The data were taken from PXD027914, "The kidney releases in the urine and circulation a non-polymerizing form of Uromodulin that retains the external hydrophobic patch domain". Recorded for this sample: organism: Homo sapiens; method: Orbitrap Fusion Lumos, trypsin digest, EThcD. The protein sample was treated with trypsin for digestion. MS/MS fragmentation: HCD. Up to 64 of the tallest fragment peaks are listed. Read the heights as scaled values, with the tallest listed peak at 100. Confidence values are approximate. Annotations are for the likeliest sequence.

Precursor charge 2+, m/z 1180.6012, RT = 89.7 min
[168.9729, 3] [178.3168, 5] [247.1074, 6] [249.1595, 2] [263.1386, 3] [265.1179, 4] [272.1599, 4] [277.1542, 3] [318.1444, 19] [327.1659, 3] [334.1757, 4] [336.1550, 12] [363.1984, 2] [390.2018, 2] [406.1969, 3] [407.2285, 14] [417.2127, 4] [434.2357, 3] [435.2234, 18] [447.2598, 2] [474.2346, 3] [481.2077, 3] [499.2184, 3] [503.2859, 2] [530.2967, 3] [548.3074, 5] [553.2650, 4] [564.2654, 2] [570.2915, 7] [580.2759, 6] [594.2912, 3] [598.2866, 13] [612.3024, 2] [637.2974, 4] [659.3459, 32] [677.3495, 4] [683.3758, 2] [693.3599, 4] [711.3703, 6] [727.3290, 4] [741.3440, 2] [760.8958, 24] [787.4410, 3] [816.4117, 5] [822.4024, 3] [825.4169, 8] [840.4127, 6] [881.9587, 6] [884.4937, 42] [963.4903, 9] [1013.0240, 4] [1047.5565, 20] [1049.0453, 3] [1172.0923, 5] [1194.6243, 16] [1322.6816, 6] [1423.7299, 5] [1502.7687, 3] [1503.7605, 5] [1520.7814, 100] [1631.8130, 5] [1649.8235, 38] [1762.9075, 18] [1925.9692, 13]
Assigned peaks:
ion	m/z
y3 +TSR	363.20
y4 +A	434.24
y6 +PQ	659.35
y7 +K	787.44
y8 +P	884.49
y9 +Y	1047.56
y10 +F	1194.62
y11 +Q	1322.68
y12 +T	1423.73
y13 +P	1520.78
y13++	760.90
y14 +E	1649.82
y14++	825.42
y15 +I	1762.91
y15++	881.96
y16 +Y	1925.97
y16++	963.49
y17++ +V	1013.02
b2 +YT	265.12
b3 +A	336.16
b4 +V	435.22
b5 +Y	598.29
b6 +I	711.37
b7 +E	840.41
y13-H2O	1502.77
y13-NH3	1503.76
y14-H2O	1631.81
y14-H2O++	816.41
b2-H2O	247.11
b3-H2O	318.14
b4-H2O	417.21
b5-H2O	580.28
b6-H2O	693.36
b7-H2O	822.40
a4	407.23
a5	570.29
a6	683.38
precursor-NH3++	1172.09
int. YI-CO	249.16
int. VY	263.14
int. TAV	272.16
int. YI	277.15
int. PTQ	327.17
int. AVY	334.18
int. YIE	406.20
int. AVYI	447.26
int. PTQF	474.23
int. PTQFY	637.30
Match: YTAVYIEPTQFYPKPQATSR (secure)
Chemical formula: C110H162N26O32; Theoretical neutral mass: 2359.1848 Da; Mass error: +1.3 ppm; Bonds covered: 15 of 19; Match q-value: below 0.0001; Precursor neutral mass: 2359.188 Da